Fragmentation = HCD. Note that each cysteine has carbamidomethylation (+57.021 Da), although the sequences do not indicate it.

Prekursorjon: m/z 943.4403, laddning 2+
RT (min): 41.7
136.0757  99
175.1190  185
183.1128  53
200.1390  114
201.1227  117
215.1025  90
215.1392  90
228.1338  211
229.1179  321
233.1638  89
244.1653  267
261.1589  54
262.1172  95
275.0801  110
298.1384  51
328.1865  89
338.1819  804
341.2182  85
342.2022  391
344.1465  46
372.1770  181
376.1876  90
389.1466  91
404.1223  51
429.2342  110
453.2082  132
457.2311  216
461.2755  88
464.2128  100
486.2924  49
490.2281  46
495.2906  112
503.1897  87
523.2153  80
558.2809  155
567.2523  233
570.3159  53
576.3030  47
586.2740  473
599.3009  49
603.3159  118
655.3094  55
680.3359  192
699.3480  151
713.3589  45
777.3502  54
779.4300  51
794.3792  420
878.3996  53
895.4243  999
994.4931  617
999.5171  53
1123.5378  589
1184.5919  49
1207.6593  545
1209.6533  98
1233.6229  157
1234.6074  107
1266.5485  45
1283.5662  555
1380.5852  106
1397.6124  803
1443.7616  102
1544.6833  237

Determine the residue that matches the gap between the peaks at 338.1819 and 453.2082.
Taking the difference yields 115.0263, in agreement with aspartate (D), residue mass 115.0269.

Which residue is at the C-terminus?
Arginine, symbol R.

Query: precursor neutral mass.
Applying (m/z − 1.00728) × 2 yields 1884.866 Da.

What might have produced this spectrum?
LDLFNCEVTNLNDYR (high)

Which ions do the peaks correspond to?
175.1190: y1 +R, 338.1819: y2 +Y, 453.2082: y3 +D, 567.2523: y4 +N, 680.3359: y5 +L, 794.3792: y6 +N, 895.4243: y7 +T, 994.4931: y8 +V, 1123.5378: y9 +E, 1283.5662: y10 +C, 1397.6124: y11 +N, 1544.6833: y12 +F, 229.1179: b2 +LD, 342.2022: b3 +L, 603.3159: b5 +FN, 777.3502: y6-17, 878.3996: y7-17, 1266.5485: y10-17, 1380.5852: y11-17, 201.1227: a2, 200.1390: int(NL-28), 228.1338: int(NL), 233.1638: int(LF-28), 261.1589: int(LF), 262.1172: int(FN), 275.0801: int(NC), 376.1876: int(DLF), 389.1466: int(CEV), 404.1223: int(NCE), 490.2281: int(DLFN), 503.1897: int(NCEV), 136.0757: imm Y

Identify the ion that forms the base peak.
The peak at m/z 895.4243 is y7: the last 7 residues (TNLNDYR), charge 1+.

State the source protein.
Acidic leucine-rich nuclear phosphoprotein 32 family member A (ANP32A, P39687), residues 118 to 132 (shared; other genes: 1).

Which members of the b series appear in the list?
b2, b3 and b5.